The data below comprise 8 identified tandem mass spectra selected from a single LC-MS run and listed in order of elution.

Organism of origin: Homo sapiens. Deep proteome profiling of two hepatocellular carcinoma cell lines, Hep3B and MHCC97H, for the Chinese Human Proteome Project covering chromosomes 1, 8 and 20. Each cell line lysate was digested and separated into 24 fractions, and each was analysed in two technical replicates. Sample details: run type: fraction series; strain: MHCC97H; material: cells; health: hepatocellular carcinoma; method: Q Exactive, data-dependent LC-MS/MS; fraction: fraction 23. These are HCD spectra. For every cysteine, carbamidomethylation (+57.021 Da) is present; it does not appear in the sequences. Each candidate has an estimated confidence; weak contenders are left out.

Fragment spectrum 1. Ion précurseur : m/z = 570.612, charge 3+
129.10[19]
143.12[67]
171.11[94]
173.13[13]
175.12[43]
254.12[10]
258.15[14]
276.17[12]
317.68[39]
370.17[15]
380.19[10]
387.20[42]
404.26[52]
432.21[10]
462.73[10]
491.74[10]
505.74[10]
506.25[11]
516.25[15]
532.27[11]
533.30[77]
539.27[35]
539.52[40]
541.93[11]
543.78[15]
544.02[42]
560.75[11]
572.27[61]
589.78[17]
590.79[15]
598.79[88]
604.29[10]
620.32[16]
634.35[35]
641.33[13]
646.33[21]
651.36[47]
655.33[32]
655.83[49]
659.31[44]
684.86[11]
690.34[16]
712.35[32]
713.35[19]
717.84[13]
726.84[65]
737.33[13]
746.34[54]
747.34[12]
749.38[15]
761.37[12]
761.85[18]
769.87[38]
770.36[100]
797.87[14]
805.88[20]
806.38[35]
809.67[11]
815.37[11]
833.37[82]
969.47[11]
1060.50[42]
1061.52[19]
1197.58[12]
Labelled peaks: y16++ = 770.36 | b2 = 171.11 | y9 = 833.37 | a2 = 143.12 | y15++ = 726.84 | y6 = 572.27 | y8 = 746.34 | y7 = 659.31 | y1 = 175.12 | y3 = 387.20 | y11 = 1060.50 | y17++ M+1 = 806.38 | y17++ = 805.88 | y16-NH3++ = 761.85 | b13-NH3++ = 589.78 | internal-PSAHNI = 620.32 | y3-NH3 = 370.17 | b3 = 258.15 | y15-H2O++ = 717.84 | y16-H2O++ = 761.37 | y12 = 1197.58 | b8-NH3 = 747.34 | y9-H2O = 815.37
Possible identities: {"VASPSAHNISSSGGAPDR": "99%"}
Mods: none | Calculated monoisotopic mass: 1708.8129 Da

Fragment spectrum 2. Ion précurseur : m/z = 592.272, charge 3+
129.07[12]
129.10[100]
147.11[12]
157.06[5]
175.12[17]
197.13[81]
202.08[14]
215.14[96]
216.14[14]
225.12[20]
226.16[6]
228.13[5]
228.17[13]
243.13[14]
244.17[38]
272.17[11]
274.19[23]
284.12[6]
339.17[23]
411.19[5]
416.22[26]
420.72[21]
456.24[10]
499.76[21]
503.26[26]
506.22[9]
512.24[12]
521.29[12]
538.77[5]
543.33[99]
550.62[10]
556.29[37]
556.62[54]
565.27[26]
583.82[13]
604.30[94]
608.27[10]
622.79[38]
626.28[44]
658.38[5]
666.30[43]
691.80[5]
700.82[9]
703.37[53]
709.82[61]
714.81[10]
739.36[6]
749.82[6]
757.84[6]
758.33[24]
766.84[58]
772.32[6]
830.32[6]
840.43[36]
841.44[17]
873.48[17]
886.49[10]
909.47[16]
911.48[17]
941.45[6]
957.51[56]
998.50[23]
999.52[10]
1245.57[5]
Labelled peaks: a2 = 215.14 | y6 = 604.30 | y14++ = 709.82 | y15++ = 766.84 | y7 = 703.37 | y13++ = 666.30 | y12++ = 622.79 | y8 = 840.43 | y4 = 416.22 | y5 = 503.26 | y11++ = 565.27 | y15-NH3++ = 758.33 | y10 = 998.50 | b3-H2O = 339.17 | y8++ = 420.72 | y10++ = 499.76 | b2-H2O = 225.12 | y9 = 911.48 | y1 = 175.12 | b2 = 243.13 | internal-NS = 202.08 | y9++ = 456.24 | y14-H2O++ = 700.82 | y15-H2O++ = 757.84 | internal-IN = 228.13
Possible identities: {"EINSSDMSAHVTSPSGR": "99%"}
Mods: none | Calculated monoisotopic mass: 1773.7952 Da

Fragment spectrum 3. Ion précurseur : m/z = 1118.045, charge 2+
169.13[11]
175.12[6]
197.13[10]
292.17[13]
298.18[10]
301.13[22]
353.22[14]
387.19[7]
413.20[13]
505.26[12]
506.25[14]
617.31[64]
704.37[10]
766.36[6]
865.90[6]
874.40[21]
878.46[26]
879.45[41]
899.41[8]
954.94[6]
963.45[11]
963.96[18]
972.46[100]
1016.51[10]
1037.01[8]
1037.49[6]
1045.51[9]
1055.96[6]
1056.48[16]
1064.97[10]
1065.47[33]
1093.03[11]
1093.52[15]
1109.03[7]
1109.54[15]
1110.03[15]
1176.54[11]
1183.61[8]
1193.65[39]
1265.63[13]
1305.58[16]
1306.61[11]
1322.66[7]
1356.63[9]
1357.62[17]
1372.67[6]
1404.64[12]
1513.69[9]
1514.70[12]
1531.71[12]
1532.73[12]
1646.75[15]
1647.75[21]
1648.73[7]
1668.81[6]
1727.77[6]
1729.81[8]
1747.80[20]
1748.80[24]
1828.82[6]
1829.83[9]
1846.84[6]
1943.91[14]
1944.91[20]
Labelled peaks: y16++ = 972.46 | y7 = 879.45 | y14 M+1 = 1748.80 | y14++ = 874.40 | y13 M+1 = 1647.75 | y16 M+1 = 1944.91 | y14 = 1747.80 | y16-NH3++ = 963.96 | y10 = 1305.58 | prec-NH3++ = 1109.54 | y13 = 1646.75 | y4 = 506.25 | y16 = 1943.91 | b2 = 292.17 | y12 = 1532.73 | y12-H2O = 1514.70 | y11 = 1404.64 | y16-H2O++ = 963.45 | y9 = 1176.54 | internal-PV-CO = 169.13 | internal-PVT = 298.18 | y8 = 1016.51 | internal-PV = 197.13 | y15-NH3 = 1829.83 | b11 = 1356.63 | prec-H2O++ = 1109.03 | y3-H2O = 387.19 | y14-NH3++ = 865.90 | y15 = 1846.84
Possible identities: {"YKPVTNQVECHPYLTQ(+0.98)EK": "98%"}
Mods: deamidation on Q16 | Calculated monoisotopic mass: 2234.0678 Da

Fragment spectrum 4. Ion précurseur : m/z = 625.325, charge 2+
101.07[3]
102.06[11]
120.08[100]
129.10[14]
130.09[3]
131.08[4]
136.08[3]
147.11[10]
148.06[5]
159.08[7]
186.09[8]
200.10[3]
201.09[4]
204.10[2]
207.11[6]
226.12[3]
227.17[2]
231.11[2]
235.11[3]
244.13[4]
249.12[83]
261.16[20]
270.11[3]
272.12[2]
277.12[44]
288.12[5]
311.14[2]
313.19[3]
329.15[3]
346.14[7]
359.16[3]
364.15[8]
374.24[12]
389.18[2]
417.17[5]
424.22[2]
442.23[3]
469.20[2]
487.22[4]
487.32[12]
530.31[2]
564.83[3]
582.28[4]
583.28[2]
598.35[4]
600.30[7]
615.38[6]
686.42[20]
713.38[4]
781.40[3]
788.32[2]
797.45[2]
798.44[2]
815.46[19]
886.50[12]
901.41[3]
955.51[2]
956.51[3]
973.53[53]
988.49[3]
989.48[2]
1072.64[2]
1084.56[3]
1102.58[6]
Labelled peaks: immonium F = 120.08 | a2 = 249.12 | y9 = 973.53 | b2 = 277.12 | y2 = 261.16 | y6 = 686.42 | y7 = 815.46 | y1-H2O = 129.10 | y4 = 487.32 | y8 = 886.50 | y3 = 374.24 | immonium E = 102.06 | y1 = 147.11 | b3 = 364.15 | internal-SA = 159.08 | b3-H2O = 346.14 | y10 = 1102.58 | y5 = 615.38 | internal-ESA = 288.12 | b4-H2O = 417.17 | internal-SA-CO = 131.08 | y5-NH3 = 598.35 | internal-AE = 201.09 | y2-NH3 = 244.13 | y10-H2O = 1084.56 | internal-EAQ = 329.15 | y1-NH3 = 130.09 | internal-SAEA = 359.16 | internal-AQL = 313.19 | internal-ESA-H2O = 270.11 | y9-NH3 = 956.51 | internal-EAQL = 442.23 | immonium Q = 101.07 | internal-AQ = 200.10 | internal-EAQ-H2O = 311.14 | internal-LL = 227.17 | y7-H2O = 797.45 | y7-NH3 = 798.44 | internal-AEA = 272.12
Possible identities: {"FESAEAQLLNK": "99%"}
Mods: none | Calculated monoisotopic mass: 1248.6350 Da

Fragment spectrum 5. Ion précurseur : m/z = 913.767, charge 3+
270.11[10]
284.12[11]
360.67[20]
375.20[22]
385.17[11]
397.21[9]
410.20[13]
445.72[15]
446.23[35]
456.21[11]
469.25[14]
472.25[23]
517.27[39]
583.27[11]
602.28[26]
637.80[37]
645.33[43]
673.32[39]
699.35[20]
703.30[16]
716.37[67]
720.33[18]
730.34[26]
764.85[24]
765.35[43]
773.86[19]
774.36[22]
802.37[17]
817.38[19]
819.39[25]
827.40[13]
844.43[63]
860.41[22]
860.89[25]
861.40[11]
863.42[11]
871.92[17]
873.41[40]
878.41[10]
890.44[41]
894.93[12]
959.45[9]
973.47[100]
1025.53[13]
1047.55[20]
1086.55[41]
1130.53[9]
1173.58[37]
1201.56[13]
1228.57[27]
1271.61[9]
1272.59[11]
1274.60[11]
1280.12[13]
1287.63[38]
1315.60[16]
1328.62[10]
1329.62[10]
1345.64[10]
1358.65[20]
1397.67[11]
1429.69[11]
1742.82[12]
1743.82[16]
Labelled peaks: y9 = 973.47 | y7 = 716.37 | y8 = 844.43 | y6 = 645.33 | y10 = 1086.55 | y5 = 517.27 | y12 = 1287.63 | y11 = 1173.58 | y4 = 446.23 | y3 = 375.20 | y7-NH3 = 699.35 | y13 = 1358.65 | y17++ = 871.92 | y17 M+1 = 1743.82 | y8-NH3 = 827.40 | y17 = 1742.82 | internal-PSEAA = 456.21 | internal-APSE = 385.17 | y14 = 1429.69
Possible identities: {"(+43.01)-M(+15.99)AEIGEHVAPSEAANSLEQAQAAAER": "90%"}
Mods: carbamylation on the N-terminus and oxidation on M1 | Calculated monoisotopic mass: 2738.2566 Da

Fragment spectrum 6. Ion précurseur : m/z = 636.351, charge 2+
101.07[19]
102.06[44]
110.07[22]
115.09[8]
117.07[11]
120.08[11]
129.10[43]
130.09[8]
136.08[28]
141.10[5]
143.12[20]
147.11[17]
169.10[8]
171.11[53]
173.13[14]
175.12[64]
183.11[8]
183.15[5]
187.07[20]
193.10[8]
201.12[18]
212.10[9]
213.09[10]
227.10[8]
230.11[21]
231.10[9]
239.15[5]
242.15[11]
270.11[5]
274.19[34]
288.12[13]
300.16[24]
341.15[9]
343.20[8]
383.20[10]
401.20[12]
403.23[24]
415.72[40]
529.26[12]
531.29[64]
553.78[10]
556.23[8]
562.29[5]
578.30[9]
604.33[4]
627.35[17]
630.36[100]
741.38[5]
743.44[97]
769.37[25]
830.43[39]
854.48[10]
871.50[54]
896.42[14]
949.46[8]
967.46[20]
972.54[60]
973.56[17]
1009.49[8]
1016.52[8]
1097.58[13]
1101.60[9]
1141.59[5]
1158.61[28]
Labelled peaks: y5 = 630.36 | y6 = 743.44 | y1 = 175.12 | y4 = 531.29 | y8 = 972.54 | y7 = 871.50 | b2 = 171.11 | immonium E = 102.06 | y2 = 274.19 | y10 = 1158.61 | b3 = 300.16 | y3 = 403.23 | internal-TQ = 230.11 | internal-GE = 187.07 | a2 = 143.12 | immonium Q = 101.07 | prec-H2O++ = 627.35 | internal-GET = 288.12 | b10 = 1097.58 | b4 = 401.20 | b5 = 529.26 | internal-QL = 242.15 | b4-H2O = 383.20 | y7-NH3 = 854.48 | internal-ET-H2O = 213.09 | y9 = 1101.60 | internal-ET = 231.10 | internal-TQ-H2O = 212.10 | internal-TQL = 343.20 | internal-GET-H2O = 270.11 | y10-NH3 = 1141.59
Possible identities: {"LGETQLVQEVR": "99%"}
Mods: none | Calculated monoisotopic mass: 1270.6881 Da

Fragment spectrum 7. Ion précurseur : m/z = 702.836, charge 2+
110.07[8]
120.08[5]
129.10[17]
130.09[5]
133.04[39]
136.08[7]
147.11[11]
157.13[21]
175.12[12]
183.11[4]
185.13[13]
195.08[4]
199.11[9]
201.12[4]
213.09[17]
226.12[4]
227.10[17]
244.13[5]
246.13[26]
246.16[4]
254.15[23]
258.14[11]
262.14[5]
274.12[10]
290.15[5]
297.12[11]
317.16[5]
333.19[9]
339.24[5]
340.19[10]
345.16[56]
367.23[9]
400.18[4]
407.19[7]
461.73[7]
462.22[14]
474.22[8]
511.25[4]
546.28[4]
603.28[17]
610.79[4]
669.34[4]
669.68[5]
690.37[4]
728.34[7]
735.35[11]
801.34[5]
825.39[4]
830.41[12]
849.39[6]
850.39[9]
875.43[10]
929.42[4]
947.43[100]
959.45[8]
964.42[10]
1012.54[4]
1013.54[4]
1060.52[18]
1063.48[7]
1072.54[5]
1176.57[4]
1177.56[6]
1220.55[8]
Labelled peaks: y9 = 947.43 | b3 = 345.16 | immonium C(cam) = 133.04 | internal-LC-CO = 246.13 | a2 = 157.13 | y10 = 1060.52 | y1-H2O = 129.10 | internal-PD = 213.09 | y4 = 462.22 | b2 = 185.13 | y1 = 147.11 | internal-SVA = 258.14 | y7 = 735.35 | internal-LC = 274.12 | y8 = 850.39 | y9++ = 474.22 | y11 = 1220.55 | y2-H2O = 244.13 | y1-NH3 = 130.09 | y2 = 262.14 | a3 = 317.16 | y9-H2O = 929.42
Possible identities: {"ALCLPDSSVAEDK": "99%"}
Mods: only the fixed ones | Calculated monoisotopic mass: 1403.6602 Da

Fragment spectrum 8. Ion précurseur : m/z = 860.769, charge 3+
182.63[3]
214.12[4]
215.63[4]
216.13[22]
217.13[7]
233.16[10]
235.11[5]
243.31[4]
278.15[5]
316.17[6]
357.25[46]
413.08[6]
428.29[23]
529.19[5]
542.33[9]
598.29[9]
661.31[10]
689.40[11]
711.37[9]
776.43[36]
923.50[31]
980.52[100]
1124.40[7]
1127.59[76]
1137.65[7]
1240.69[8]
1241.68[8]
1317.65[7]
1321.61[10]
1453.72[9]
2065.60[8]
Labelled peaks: y9 = 980.52 | y10 = 1127.59 | y3 = 357.25 | y7 = 776.43 | y8 = 923.50 | y4 = 428.29 | b2 = 216.13 | y6 = 689.40 | b14-H2O++ = 661.31 | b14-H2O = 1321.61 | y5 = 542.33 | b12++ = 598.29 | b2 M+1 = 217.13 | internal-PFA = 316.17 | internal-FS = 235.11
Possible identities: {"SKPFAFGNSSATGSLFGFSFNAPLK isolated at M+1": "90%"}
Mods: none | Calculated monoisotopic mass: 2578.2856 Da